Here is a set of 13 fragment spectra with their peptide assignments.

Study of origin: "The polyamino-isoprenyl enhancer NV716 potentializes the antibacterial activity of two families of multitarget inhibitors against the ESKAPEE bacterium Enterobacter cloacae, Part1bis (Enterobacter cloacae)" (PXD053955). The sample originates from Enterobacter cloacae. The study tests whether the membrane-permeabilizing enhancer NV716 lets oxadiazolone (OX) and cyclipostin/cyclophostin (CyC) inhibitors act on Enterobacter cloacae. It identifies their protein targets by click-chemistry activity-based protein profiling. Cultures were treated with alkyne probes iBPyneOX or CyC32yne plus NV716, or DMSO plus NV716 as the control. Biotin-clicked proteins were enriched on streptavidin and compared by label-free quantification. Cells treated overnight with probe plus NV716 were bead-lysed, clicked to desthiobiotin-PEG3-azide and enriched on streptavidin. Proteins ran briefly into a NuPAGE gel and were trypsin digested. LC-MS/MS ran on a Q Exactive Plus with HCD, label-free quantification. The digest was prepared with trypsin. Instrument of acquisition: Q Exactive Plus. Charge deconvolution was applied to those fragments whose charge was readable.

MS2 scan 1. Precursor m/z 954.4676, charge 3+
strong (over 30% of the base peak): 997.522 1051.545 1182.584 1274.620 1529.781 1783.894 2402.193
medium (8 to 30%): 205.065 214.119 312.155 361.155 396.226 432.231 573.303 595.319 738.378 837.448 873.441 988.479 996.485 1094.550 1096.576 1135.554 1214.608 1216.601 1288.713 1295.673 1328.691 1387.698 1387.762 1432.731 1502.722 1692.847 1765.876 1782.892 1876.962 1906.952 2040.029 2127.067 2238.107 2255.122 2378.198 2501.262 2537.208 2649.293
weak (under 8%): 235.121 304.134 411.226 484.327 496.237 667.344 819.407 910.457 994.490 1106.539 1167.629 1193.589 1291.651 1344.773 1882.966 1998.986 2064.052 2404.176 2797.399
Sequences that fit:
1) GVGM[Oxidation]VFQSYALYPHLSVAENMSFGLK (near certain)
Calculated monoisotopic mass: 2860.3928 Da
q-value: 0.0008
Stretches of unproven order: G1-G3, A10-L11, S16-V17, A18-K26
Fragment assignments:
1529.781	y14
2402.193	y21
1182.584	y11
1692.847	y15
2127.067	y19
214.119	b3
1432.731	y13
2238.107	y20-17
1876.962	y17
2255.122	y20
1295.673	y12
361.155	b4
2501.262	y22
2040.029	y18
396.226	b5-64
996.485	y9
304.134	int VGM[Oxidation]

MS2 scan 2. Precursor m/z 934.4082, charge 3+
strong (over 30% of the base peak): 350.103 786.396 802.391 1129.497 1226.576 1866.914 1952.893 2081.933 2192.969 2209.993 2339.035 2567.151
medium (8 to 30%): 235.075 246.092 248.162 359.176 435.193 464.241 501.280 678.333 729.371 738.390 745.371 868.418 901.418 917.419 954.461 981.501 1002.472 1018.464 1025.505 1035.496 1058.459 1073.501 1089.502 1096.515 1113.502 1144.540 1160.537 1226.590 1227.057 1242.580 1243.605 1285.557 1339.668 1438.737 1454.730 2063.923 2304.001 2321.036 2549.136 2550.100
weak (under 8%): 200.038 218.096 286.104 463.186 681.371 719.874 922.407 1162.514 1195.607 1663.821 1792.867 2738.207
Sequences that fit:
1) SM[Oxidation]DLEQEC[Carbamidomethyl]ETLREELNETNSETK (near certain)
Calculated monoisotopic mass: 2800.2015 Da
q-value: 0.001
Protein: DNA-directed RNA polymerase subunit beta' (rpoC, A0A7H8UAG5)
Stretches of unproven order: S1-M2, T10-E14, N16-N19, S20-E21, T22-K23
Fragment assignments:
2339.035	y19
2567.151	y21
2209.993	y18
2081.933	y17
2192.969	y18-17
350.103	b3
1952.893	y16
2321.036	y19-18
1018.464	y9-17
235.075	b2
2550.100	y21-17
2549.136	y21-18
2063.923	y17-18
435.193	a4
1035.496	y9
248.162	y2
464.241	y4
922.407	y8
463.186	b4
286.104	b3-64
1663.821	y14
1792.867	y15

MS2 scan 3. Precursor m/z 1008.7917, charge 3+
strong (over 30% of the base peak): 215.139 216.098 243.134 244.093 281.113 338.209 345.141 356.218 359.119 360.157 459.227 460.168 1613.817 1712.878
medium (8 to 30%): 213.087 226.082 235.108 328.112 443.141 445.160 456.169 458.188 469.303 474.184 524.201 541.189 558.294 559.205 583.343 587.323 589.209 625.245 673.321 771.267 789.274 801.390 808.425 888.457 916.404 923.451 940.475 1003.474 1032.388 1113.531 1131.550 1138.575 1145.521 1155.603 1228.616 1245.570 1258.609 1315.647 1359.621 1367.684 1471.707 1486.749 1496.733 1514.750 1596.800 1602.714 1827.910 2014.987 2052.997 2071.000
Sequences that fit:
1) ELLLNNQDSKPDFVVDGADAEETNEDF (near certain)
Calculated monoisotopic mass: 3023.3520 Da
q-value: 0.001
Protein: Protein RecA (recA, A0ABD0BP87)
Stretches of unproven order: E1-L2, N6-D8, S9-K10, P11-D12, G17-D19, A20-E22, N24-E25, D26-F27
Fragment assignments:
356.218	b3
243.134	b2
281.113	y2
244.093	int QD
215.139	a2
359.119	int NED
338.209	b3-18
1712.878	b15
459.227	int PDFV
216.098	int TN
345.141	int ETN
1613.817	b14
460.168	int TNED
360.157	int PDF
1596.800	b14-17
213.087	int PD
1827.910	b16
1514.750	b13
2071.000	b19
558.294	int PDFVV
808.425	b7-17
1155.603	b10
940.475	b8
923.451	b8-17
469.303	b4
583.343	b5
625.245	y5
445.160	int DAEE
673.321	int PDFVVD
474.184	int EETN
1367.684	b12
1496.733	b13-18
1486.749	a13
2052.997	b19-18
524.201	y4
1138.575	b10-17

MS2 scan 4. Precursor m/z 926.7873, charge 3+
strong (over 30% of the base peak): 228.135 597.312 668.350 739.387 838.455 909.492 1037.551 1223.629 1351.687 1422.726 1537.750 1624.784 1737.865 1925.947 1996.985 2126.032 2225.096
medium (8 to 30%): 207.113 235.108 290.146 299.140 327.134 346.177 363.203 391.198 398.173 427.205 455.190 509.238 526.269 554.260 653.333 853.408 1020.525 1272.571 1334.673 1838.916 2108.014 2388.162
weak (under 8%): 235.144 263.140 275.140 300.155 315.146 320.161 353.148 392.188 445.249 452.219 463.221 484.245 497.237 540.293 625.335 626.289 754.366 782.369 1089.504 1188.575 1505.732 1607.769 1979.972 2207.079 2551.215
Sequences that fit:
1) GVAYYVEASTLSDAQWQAVAAGLHDR (near certain)
Calculated monoisotopic mass: 2777.3409 Da
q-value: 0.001
Protein: Phosphoribosylformylglycinamidine synthase (purL, A0A7H8UE33)
Stretches of unproven order: G1-A3, D25-R26
Fragment assignments:
739.387	y7
1223.629	y11
1624.784	y15
909.492	y9
1037.551	y10
838.455	y8
668.350	y6
597.312	y5
228.135	b3
2126.032	y20
1422.726	y13
1925.947	y18
2225.096	y21
1351.687	y12
1537.750	y14
1996.985	y19
1737.865	y16
2388.162	y22
427.205	y3
554.260	b5
1838.916	y17
526.269	a5
2108.014	y20-18
363.203	a4
391.198	b4
398.173	int AYY
1020.525	y10-17
327.134	int YY
207.113	int AY-28
235.108	int AY
299.140	int YY-28
1334.673	y12-17
290.146	y2
653.333	b6
853.408	b8
235.144	int YV-28
263.140	int YV
1979.972	y19-17
540.293	y4
2207.079	y21-18
1607.769	y15-17
497.237	int VAYY
782.369	b7
625.335	a6
2551.215	y23
315.146	int QW
300.155	int VEA
463.221	int YVEA

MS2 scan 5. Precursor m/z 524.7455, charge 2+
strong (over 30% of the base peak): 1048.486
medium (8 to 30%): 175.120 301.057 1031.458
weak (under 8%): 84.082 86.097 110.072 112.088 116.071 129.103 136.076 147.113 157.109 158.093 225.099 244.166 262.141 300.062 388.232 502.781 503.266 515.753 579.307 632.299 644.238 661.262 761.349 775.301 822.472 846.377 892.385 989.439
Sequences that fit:
1) RMEEDNVR (near certain)
Calculated monoisotopic mass: 1047.4767 Da
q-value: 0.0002
Stretches of unproven order: none
Fragment assignments:
1048.486	precursor
175.120	y1
661.262	b5
388.232	y3
775.301	b6
892.385	y7
112.088	immonium R-17
158.093	y1-17
503.266	y4
644.238	b5-17
632.299	y5
761.349	y6
157.109	y1-18

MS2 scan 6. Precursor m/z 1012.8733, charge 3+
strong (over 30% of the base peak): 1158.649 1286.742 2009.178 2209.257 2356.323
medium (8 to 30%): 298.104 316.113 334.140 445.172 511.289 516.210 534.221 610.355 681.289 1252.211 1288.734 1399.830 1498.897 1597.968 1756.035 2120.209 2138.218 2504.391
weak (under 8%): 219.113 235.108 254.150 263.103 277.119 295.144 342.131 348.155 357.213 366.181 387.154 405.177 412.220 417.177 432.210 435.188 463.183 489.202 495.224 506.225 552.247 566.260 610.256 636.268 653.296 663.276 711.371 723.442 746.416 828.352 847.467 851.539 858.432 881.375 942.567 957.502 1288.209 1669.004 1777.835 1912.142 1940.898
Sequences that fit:
1) EADFAFFAEPGVSAVVIKPTLTGSLNTVR (near certain)
Calculated monoisotopic mass: 3035.5968 Da
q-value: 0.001
Protein: o-succinylbenzoate synthase (menC, A0A7H8UI30)
Stretches of unproven order: E1-D3, P10-V12, P19-L21, G23-R29
Fragment assignments:
2009.178	y20
1158.649	y11
2356.323	y23
2209.257	y22
1286.742	y12
1498.897	y14
1399.830	y13
2138.218	y21
1756.035	y17
1597.968	y15
534.221	b5
516.210	b5-18
2120.209	y21-18
511.289	int PGVSAV
316.113	b3
1252.211	y24^2+
681.289	b6
445.172	b4-18
334.140	int ADF
298.104	b3-18
1669.004	y16
463.183	b4
348.155	int FAE
366.181	int FAF
663.276	b6-18
219.113	int FA
412.220	int PGVSA
435.188	a4
506.225	a5
495.224	int FFAE
405.177	int ADFA
295.144	int FF
847.467	y8
263.103	int DF
828.352	b7
254.150	int PGV
357.213	int VSAV
746.416	y7
235.108	int DF-28
653.296	a6

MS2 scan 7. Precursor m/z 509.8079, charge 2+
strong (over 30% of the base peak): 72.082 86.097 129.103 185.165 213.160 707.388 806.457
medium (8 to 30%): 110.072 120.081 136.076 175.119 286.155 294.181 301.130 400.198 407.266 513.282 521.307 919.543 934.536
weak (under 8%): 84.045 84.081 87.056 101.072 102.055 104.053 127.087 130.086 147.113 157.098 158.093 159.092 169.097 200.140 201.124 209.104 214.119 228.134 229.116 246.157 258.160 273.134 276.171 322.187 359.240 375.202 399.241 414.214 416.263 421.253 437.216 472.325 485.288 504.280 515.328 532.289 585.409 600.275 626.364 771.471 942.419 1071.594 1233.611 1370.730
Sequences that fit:
1) VLVWNIFK (near certain)
Calculated monoisotopic mass: 1017.6011 Da
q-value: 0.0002
Stretches of unproven order: none
Fragment assignments:
72.082	immonium V
185.165	a2
86.097	immonium L/I
806.457	y6
213.160	b2
707.388	y5
129.103	y1-18
400.198	int VWN
521.307	y4
301.130	int WN
919.543	y7
294.181	y2
513.282	int LVWN
120.081	immonium F
286.155	int VW
407.266	y3
84.081	immonium K-17
414.214	int WNI
147.113	y1
159.092	immonium W
87.056	immonium N
228.134	int NI
200.140	int NI-28
258.160	int VW-28
130.086	y1-17
375.202	int NIF
276.171	y2-18
273.134	int WN-28
399.241	int LVW
504.280	y4-17

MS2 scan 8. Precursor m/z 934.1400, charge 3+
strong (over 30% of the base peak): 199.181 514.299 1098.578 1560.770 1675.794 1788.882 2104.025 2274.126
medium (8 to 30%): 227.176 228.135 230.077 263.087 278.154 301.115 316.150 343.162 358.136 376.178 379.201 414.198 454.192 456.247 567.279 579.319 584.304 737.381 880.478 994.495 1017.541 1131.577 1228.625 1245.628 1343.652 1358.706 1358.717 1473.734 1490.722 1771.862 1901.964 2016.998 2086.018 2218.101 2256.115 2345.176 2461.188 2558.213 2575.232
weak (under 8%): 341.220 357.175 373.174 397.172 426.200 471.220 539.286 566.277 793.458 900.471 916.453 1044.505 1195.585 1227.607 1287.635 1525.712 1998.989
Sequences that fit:
1) LLNDAGISDILDSDLNNHSTISLTMK (near certain)
Calculated monoisotopic mass: 2799.3960 Da
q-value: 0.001
Protein: Uncharacterized protein (HWQ14_14615, A0A7H8UJF5)
Stretches of unproven order: T20-I21, S22-L23, M25-K26
Fragment assignments:
2104.025	y19
2274.126	y21
1788.882	y16
1675.794	y15
199.181	a2
1560.770	y14
2345.176	y22
579.319	y5
1901.964	y17
2016.998	y18
1245.628	y11
227.176	b2
880.478	y8
379.201	y3
1358.706	y12
301.115	int NDA
2256.115	y21-18
230.077	int ND
358.136	int NDAG
414.198	int LNDA
1017.541	y9
567.279	b6-17
1131.577	y10
1771.862	y16-17
456.247	b4
737.381	y13^2+
584.304	b6
2086.018	y19-18
316.150	int ISD
278.154	y2
1473.734	y13
343.162	int LND
228.135	int LN
1998.989	y18-18
357.175	int DAGI
341.220	b3
1227.607	y11-18
373.174	int GISD
1287.635	y24^2+
793.458	y7

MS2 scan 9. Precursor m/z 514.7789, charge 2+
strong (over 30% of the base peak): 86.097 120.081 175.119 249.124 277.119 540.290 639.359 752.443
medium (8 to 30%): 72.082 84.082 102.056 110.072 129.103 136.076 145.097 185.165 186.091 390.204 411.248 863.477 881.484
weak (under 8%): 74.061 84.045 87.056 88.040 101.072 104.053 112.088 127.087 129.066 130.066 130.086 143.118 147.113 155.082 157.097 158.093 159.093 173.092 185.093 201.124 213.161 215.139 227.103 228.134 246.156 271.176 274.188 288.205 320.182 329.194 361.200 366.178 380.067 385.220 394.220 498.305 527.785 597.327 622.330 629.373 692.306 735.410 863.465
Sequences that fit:
1) FELVEHVR (near certain)
Calculated monoisotopic mass: 1027.5451 Da
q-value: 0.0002
Stretches of unproven order: none
Fragment assignments:
752.443	y6
120.081	immonium F
277.119	b2
86.097	immonium L/I
249.124	a2
639.359	y5
540.290	y4
175.119	y1
110.072	immonium H
411.248	y3
881.484	y7
72.082	immonium V
390.204	b3
102.056	immonium E
863.477	y7-18
185.165	int LV-28
274.188	y2
158.093	y1-17
84.045	immonium E-18
320.182	y5^2+
735.410	y6-17
622.330	y5-17
112.088	immonium R-17
213.161	int LV
366.178	int VEH
394.220	y3-17

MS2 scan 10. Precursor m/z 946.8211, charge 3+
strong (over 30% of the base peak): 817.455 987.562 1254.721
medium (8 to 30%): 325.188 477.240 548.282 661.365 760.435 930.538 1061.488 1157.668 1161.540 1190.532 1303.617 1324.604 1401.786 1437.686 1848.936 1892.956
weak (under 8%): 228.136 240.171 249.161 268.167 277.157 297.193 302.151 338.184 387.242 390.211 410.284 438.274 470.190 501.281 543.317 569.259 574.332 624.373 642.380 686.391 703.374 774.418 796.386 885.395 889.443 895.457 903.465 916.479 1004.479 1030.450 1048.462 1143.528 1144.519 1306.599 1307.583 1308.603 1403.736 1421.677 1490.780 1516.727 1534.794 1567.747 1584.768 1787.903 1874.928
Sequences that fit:
1) LYPIAQC[Carbamidomethyl]NNSYIFPGIGLGVIASGASR (near certain)
Calculated monoisotopic mass: 2837.4534 Da
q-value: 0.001
Protein: NAD-dependent malic enzyme (maeA, A0A7H8UHP7)
Stretches of unproven order: L1-Y2, P3-Q6, C7-S10, G15-I16, G24-R27
Fragment assignments:
1254.721	y14
987.562	y11
817.455	y9
1401.786	y15
661.365	y7
1161.540	b10
548.282	y6
1437.686	b12
1324.604	b11
930.538	y10
477.240	y5
1157.668	y13
760.435	y8
325.188	int PGIG
390.211	y4
1144.519	b10-17
1306.599	b11-18
268.167	int PGI
1584.768	b13
249.161	a2
438.274	int PGIGL
686.391	b6
277.157	b2
1307.583	b11-17
302.151	int FPG
1143.528	b10-18
228.136	int GIG

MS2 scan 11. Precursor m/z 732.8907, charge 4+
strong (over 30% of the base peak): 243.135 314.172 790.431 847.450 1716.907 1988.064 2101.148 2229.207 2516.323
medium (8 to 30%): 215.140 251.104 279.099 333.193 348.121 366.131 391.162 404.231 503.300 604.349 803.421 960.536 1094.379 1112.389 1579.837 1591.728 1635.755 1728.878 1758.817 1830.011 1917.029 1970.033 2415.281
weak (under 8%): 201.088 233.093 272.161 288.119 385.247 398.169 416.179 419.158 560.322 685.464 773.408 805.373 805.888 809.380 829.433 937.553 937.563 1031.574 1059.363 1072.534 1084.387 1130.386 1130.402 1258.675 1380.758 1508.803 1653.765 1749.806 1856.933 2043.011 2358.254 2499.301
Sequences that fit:
1) IEAVTGEGAIASLHAQSDQLHDIAQLLK (near certain)
Calculated monoisotopic mass: 2927.5352 Da
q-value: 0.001
Protein: Alanine--tRNA ligase (alaS, A0A7H8UDQ4)
Stretches of unproven order: I1-E2, G8-A9, S17-L20, H21-D22, I23-K28
Fragment assignments:
1988.064	y18
2516.323	y24
2229.207	y21
243.135	b2
314.172	b3
2101.148	y19
790.431	y14^2+
1716.907	y15
215.140	a2
1917.029	y17
2415.281	y23
1579.837	y14
1830.011	y16
937.553	y8
1508.803	y13
385.247	int IASL
2499.301	y24-17
272.161	int AVT
1380.758	y12
2358.254	y22
685.464	y6
288.119	int TGE
1258.675	y24^2+
201.088	int EA

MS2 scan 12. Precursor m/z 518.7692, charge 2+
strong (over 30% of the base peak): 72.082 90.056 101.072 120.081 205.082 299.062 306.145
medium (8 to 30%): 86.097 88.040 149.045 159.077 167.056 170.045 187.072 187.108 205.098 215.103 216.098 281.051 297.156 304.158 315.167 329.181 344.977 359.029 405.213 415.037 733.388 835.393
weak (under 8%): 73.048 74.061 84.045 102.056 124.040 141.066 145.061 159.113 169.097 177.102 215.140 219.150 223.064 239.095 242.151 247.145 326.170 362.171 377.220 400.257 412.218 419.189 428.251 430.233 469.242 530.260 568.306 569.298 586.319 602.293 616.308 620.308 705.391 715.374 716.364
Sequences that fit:
1) VSQITGFVDA (near certain)
Calculated monoisotopic mass: 1035.5237 Da
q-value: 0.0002
Stretches of unproven order: V1-S2, T5-G6
Fragment assignments:
205.082	y2
72.082	immonium V
90.056	y1
101.072	immonium Q
120.081	immonium F
306.145	int TGF
187.072	y2-18
215.103	int VD
315.167	b3
297.156	b3-18
405.213	int TGFV
733.388	b7
88.040	immonium D
159.077	int TG
216.098	int SQ
86.097	immonium L/I
187.108	b2
205.098	int GF
329.181	int SQI
84.045	immonium Q-17
586.319	b6
716.364	b7-17
219.150	int FV-28
177.102	int GF-28
428.251	b4
362.171	int FVD
169.097	b2-18
715.374	b7-18
247.145	int FV
141.066	int TG-18
242.151	int QI
568.306	b6-18
74.061	immonium T
215.140	int IT
159.113	a2
569.298	b6-17
705.391	a7
400.257	a4
430.233	int SQIT

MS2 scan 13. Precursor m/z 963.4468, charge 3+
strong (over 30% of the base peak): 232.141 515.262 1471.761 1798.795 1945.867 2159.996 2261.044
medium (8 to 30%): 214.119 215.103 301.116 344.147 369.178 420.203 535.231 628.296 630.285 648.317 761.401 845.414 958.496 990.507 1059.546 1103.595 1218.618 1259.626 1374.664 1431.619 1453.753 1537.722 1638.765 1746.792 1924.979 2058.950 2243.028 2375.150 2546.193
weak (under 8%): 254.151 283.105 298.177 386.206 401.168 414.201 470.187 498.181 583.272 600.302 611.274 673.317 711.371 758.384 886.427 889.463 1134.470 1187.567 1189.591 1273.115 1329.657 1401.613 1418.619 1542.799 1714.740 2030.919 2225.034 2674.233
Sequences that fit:
1) DVEGNITTIFC[Carbamidomethyl]TYDAETLSKDPADGR (near certain)
Calculated monoisotopic mass: 2887.3182 Da
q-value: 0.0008
Protein: Glutamine--tRNA ligase (glnS, A0A7H8UJB4)
Stretches of unproven order: D1-V2, A15-E16, P22-D24, G25-R26
Fragment assignments:
515.262	y5
2261.044	y20
1945.867	y17
2159.996	y19
1798.795	y16
232.141	y2
1638.765	y15
2058.950	y18
845.414	y8
1374.664	y13
1259.626	y12
628.296	b6
1059.546	y10
630.285	y6
215.103	b2
1537.722	y14
301.116	int EGN
958.496	y9
2243.028	y20-18
344.147	b3
283.105	int EGN-18
611.274	b6-17
2674.233	y24
758.384	y7
498.181	b5-17
1187.567	y21^2+
386.206	int GNIT
600.302	a6
414.201	y8-18^2+
401.168	b4